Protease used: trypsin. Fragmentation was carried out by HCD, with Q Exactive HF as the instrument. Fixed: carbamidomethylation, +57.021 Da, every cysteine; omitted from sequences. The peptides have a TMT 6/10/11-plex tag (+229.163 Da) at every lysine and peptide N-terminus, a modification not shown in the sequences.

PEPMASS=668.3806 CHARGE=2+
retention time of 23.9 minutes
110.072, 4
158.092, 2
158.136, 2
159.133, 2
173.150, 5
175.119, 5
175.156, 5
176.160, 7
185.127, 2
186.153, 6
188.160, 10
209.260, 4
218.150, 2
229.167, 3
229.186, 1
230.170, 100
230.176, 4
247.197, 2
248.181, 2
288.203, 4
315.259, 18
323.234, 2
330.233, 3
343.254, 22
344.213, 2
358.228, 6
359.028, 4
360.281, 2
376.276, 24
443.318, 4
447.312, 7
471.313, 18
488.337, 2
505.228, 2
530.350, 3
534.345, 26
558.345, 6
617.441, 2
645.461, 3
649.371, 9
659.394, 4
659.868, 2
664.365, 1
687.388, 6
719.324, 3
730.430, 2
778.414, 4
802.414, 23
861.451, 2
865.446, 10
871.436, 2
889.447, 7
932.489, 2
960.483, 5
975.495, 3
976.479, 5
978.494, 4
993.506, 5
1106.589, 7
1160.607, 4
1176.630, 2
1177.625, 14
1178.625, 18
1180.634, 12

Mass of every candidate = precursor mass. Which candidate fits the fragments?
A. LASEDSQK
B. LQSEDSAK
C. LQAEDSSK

Select B (LQSEDSAK).

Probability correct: 99%
Fragment ions: {"y1": 376.276, "y2": 447.312, "y3": 534.345, "y4": 649.371, "y5": 778.414, "y6": 865.446, "y7": 993.506, "b1": 343.254, "b2": 471.313, "b3": 558.345, "b4": 687.388, "b5": 802.414, "b6": 889.447, "b7": 960.483, "y7-18": 975.495, "y7-17": 976.479, "b6-18": 871.436, "a1": 315.259, "a2": 443.318, "a3": 530.350, "a4": 659.394, "a6": 861.451, "a7": 932.489, "p-17^2": 659.868, "cleaved tag": 230.170}